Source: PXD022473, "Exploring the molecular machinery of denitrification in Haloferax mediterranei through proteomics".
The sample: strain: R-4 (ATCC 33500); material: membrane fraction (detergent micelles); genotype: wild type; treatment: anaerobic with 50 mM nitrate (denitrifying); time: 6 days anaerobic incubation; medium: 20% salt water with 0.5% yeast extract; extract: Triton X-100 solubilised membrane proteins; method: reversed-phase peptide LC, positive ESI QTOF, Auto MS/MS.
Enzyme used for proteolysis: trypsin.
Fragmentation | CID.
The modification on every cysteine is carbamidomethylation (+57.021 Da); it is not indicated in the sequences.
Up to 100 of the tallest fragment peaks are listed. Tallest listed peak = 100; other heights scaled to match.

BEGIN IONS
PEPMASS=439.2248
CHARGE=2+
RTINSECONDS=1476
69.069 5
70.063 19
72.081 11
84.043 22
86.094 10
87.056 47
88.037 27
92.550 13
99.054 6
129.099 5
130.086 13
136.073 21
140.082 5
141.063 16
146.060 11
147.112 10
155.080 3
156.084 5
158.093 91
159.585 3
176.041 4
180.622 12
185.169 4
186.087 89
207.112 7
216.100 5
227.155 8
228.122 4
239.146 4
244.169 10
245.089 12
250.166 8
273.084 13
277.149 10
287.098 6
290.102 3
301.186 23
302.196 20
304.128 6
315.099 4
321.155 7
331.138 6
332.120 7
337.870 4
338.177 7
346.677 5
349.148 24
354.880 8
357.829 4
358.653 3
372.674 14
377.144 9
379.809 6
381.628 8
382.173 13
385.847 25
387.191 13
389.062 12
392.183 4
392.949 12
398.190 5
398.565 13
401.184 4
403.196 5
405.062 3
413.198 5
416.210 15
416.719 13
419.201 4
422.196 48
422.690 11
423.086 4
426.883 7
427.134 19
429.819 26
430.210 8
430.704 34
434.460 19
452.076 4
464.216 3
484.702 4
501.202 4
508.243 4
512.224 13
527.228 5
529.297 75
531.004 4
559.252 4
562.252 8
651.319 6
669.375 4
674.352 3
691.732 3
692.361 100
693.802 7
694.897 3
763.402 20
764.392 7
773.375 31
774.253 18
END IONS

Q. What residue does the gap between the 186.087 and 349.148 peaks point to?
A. Gap: 163.061 | Match: tyrosine (Y) | Residue mass: 163.063

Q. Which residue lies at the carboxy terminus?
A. Lysine (K)

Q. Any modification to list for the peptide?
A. No.

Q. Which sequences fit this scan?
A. {"NAYLDGPK": "99%"}

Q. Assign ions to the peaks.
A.
- y1, 147.11
- y2, 244.17
- y3, 301.19
- y4, 416.21
- y5, 529.30
- y6, 692.36
- y7, 763.40
- b2, 186.09
- b3, 349.15
- y1-NH3, 130.09
- y6-H2O, 674.35
- y6-NH3^2+, 338.18
- b3-H2O, 331.14
- b3-NH3, 332.12
- b5-H2O, 559.25
- a1, 87.06
- a2, 158.09
- a3, 321.16
- prec-NH3^2+, 430.70
- int(GP), 155.08
- int(YLD), 392.18
- immonium P, 70.06
- immonium L/I, 86.09
- immonium Y, 136.07

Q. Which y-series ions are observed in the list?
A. y1, y2, y3, y4, y5, y6 and y7.

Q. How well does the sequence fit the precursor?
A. Computed m/z 439.2243, giving +1.0 ppm error.

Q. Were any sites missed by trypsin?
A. Zero missed sites.